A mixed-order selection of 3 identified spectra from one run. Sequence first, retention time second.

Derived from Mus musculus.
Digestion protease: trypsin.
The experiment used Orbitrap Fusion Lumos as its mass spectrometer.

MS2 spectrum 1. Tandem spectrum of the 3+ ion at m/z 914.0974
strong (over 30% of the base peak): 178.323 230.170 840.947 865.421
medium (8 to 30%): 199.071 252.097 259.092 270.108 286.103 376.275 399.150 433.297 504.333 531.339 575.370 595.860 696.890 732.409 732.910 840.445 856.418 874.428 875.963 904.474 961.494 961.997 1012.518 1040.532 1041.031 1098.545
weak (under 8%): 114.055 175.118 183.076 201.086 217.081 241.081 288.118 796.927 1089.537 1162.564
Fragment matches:
y12++ isotope 840.947
intact tag 230.170
y14++ 904.474
y12++ 840.445
y15++ isotope 961.997
y9++ 696.890
y7++ 595.860
y17++ isotope 1041.031
y2 433.297
b3-H2O 270.108
y10++ isotope 732.910
y4 575.370
y10++ 732.409
y15++ 961.494
y3 504.333
y6++ 531.339
y13++ 875.963
y1 376.275
b4-H2O 399.150
y17++ 1040.532
int. EE 259.092
int. SE-H2O 199.071
int. SE 217.081
y18-NH3++ 1089.537
y19++ 1162.564
b3 288.118
int. EE-H2O 241.081
b2 201.086
b1 114.055
y11++ 796.927
b2-H2O 183.076
Best hit: [+42.0106]-ASSEEDGTNGASEASDEK[+229.1629]EAAGK[+229.1629] - firm
Eluted at 31.5 min

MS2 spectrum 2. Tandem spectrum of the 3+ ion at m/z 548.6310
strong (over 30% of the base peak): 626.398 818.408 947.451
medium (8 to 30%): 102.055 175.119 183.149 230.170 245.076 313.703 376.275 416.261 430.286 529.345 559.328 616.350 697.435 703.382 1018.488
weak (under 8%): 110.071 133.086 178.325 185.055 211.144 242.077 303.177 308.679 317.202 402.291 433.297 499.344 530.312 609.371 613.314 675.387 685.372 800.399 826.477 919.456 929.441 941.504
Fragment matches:
y5 626.398
b6 818.408
b7 947.451
y5++ 313.703
b3 559.328
y3 416.261
y4 529.345
y6 697.435
intact tag 230.170
b4 616.350
b2 430.286
b5 703.382
imm E 102.055
y1 175.119
int. DE 245.076
b8 1018.488
int. PL-CO 183.149
a7 919.456
y7 826.477
b5-H2O 685.372
b1 317.202
int. PL 211.144
y2 303.177
y5-NH3 609.371
a5 675.387
b6-H2O 800.399
y8 941.504
b7-H2O 929.441
a2 402.291
Best hit: [+229.1629]-SLEGSDEAPLLQR - firm
Eluted at 48.4 min

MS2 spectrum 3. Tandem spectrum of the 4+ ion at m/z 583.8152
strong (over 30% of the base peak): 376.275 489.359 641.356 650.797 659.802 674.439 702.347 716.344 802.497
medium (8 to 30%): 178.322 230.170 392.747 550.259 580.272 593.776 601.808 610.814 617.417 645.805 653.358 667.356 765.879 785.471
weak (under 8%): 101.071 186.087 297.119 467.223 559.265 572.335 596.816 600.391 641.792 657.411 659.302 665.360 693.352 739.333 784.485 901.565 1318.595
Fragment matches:
b10++ 659.802
y1 376.275
y4 674.439
b4-H3PO4 641.356
b11++ 716.344
b10-H2O++ 650.797
y5 802.497
y2 489.359
b10-H3PO4++ 610.814
y5-NH3 785.471
b11-H3PO4++ 667.356
b9-H2O++ 593.776
intact tag 230.170
int. PPPSSN 580.272
b12++ 765.879
y3 617.417
b8-H2O++ 550.259
b8++ 559.265
b6++ 467.223
int. QG 186.087
imm Q 101.071
b3 572.335
y6 901.565
y4-NH3 657.411
b10 1318.595
b4 739.333
y3-NH3 600.391
Best hit: [+229.1629]-ARDS[+79.9663]PPPSSNIVQGQIK[+229.1629] - firm
Eluted at 40.0 min